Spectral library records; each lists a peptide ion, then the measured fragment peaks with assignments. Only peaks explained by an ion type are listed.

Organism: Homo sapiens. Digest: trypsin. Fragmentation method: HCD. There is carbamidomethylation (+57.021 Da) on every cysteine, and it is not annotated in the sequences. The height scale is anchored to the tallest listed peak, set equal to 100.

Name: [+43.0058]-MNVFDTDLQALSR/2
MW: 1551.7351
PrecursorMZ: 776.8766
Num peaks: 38
120.081 7 immonium F
147.059 14 a1
175.119 14 y1
186.124 5 int. NV-CO
201.124 2 int. LS
214.119 2 int. NV
217.082 2 int. DT
245.125 3 y2-NH3
261.102 4 a2
262.151 8 y2
263.103 2 int. FD
272.070 14 b2-NH3
289.097 100 b2
312.156 3 int. TDL-H2O
313.187 3 int. LQA
330.166 5 int. TDL
332.109 2 int. DTD
357.177 2 int. DLQ
358.209 2 y3-NH3
360.170 11 a3
371.138 6 b3-NH3
375.235 5 y3
388.165 29 b3
446.272 10 y4
479.178 3 int. FDTD
557.305 3 y5-NH3
574.331 7 y5
687.416 36 y6
802.444 12 y7
885.482 2 y8-H2O
903.492 31 y8
1000.509 3 y9-H2O
1001.499 2 y9-NH3
1018.518 35 y9
1147.574 2 y10-H2O
1165.585 41 y10
1264.655 12 y11
1378.696 3 y12
ID confidence: 99%

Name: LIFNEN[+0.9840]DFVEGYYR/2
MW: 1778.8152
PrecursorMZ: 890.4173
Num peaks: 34
120.081 48 immonium F
136.075 7 immonium Y
175.119 16 y1
199.180 100 a2
216.097 9 int. NE-CO
226.081 3 int. NE-H2O
227.175 72 b2
233.164 7 int. IF-CO
234.123 10 int. FN-CO
244.092 12 int. NE
261.159 5 int. IF
262.118 35 int. FN
338.181 21 y2
374.243 9 b3
375.201 3 int. IFN
391.162 21 int. FNE
488.287 5 b4
501.244 10 y3
504.247 5 int. IFNE
558.266 62 y4
600.306 5 b5-NH3
617.330 10 b5
669.299 7 y5-H2O
687.310 76 y5
768.824 5 y12-NH3^2
786.378 48 y6
933.446 69 y7
1048.473 39 y8
1145.486 7 y9-H2O
1163.502 83 y9
1274.536 11 y10-H2O
1292.548 37 y10
1406.588 39 y11
1553.663 38 y12
ID confidence: 99%

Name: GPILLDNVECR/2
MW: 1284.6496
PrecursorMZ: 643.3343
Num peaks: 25
127.087 21 a2
155.082 61 b2
175.119 8 y1
183.149 9 int. PI-CO
199.180 3 int. IL-CO
211.145 2 int. PI
227.175 2 int. IL
240.171 24 a3
250.155 3 b3-H2O
268.166 48 b3
324.230 2 int. PIL
335.150 11 y2
353.255 24 a4
381.249 22 b4
464.193 12 y3
466.339 12 a5
494.335 3 b5
509.753 2 y8^2
563.261 9 y4
614.821 2 y10^2
677.303 31 y5
792.331 80 y6
905.415 100 y7
1018.499 74 y8
1131.580 14 y9
ID confidence: 99%

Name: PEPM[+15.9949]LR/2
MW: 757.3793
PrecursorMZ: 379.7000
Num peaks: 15
158.092 1 y1-NH3
175.118 9 y1
199.107 56 a2
227.102 19 b2
234.649 6 y4-CH4SO^2
245.095 2 int. PM[+15.9949]
266.648 9 y4^2
288.201 6 y2
371.240 4 y3-CH4SO
435.237 2 y3
468.291 100 y4-CH4SO
515.263 2 y4-NH3
532.289 52 y4
597.333 7 y5-CH4SO
661.336 6 y5
ID confidence: 90%